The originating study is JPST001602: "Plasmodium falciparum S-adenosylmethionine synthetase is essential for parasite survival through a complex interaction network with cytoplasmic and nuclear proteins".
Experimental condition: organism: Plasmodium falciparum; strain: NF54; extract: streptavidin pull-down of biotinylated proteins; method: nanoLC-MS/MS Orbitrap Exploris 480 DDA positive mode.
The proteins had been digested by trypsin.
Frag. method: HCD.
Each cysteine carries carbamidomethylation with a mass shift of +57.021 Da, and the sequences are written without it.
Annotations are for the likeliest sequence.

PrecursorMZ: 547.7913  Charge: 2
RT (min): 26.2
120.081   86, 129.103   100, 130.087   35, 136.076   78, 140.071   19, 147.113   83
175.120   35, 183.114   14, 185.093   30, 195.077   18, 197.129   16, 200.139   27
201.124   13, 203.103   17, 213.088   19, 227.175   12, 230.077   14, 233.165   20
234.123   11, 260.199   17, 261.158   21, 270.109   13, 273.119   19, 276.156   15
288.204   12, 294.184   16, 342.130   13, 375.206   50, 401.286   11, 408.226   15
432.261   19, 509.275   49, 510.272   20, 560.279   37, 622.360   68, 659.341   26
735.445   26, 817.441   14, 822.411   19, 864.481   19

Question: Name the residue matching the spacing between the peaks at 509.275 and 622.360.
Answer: Peak-to-peak difference 113.085; matches leucine or isoleucine (L/I), residue mass 113.084.

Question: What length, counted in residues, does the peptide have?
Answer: Its length is 9 residues.

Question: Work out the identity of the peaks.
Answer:
mz,ion
147.113,y1 +K
294.184,y2 +F
408.226,y3 +N
509.275,y4 +T
622.360,y5 +I
735.445,y6 +I
864.481,y7 +E
129.103,y1-H2O
130.087,y1-NH3
213.088,b2-H2O
342.130,b3-H2O
203.103,a2
120.081,Imm-F

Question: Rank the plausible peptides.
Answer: ETEIITNFK 0.99

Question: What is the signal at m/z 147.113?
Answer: For m/z 147.113, the assignment is y1: the last residue (K), charge 1+.

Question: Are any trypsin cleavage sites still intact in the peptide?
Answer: No site was missed.

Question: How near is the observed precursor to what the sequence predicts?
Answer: By calculation the m/z is 547.7900, which means an error of +2.3 ppm.